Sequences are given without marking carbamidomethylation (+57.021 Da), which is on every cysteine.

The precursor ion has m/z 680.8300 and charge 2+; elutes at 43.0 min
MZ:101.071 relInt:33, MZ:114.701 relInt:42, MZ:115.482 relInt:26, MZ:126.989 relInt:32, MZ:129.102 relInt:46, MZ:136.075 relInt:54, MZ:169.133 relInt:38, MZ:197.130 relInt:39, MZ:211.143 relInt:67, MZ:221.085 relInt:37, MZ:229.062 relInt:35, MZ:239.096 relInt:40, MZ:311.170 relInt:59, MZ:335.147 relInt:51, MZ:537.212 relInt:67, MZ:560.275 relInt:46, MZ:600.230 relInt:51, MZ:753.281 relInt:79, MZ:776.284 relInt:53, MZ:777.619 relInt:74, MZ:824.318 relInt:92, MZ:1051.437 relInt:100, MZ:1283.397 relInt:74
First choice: LPVNLATDSDCR
Estimated confidence: 99%
Modifications: only the fixed ones; Precursor error: +0.1 ppm; Intensity explained: 42%; Bond coverage: 6 of 11; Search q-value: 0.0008; Order not fixed by the main ion series: L1-P2, N4-L5, T7-D8, S9-D10, C11-R12
Ion assignments:
1051.437 y9
824.318 y7
753.281 y6
211.143 b2
537.212 y4
311.170 internal PVN
335.147 y2

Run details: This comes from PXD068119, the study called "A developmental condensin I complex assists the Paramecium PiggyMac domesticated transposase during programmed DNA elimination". The sample under study is from Paramecium tetraurelia. The proteins were cleaved with trypsin. Note that the instrument was timsTOF Pro 2.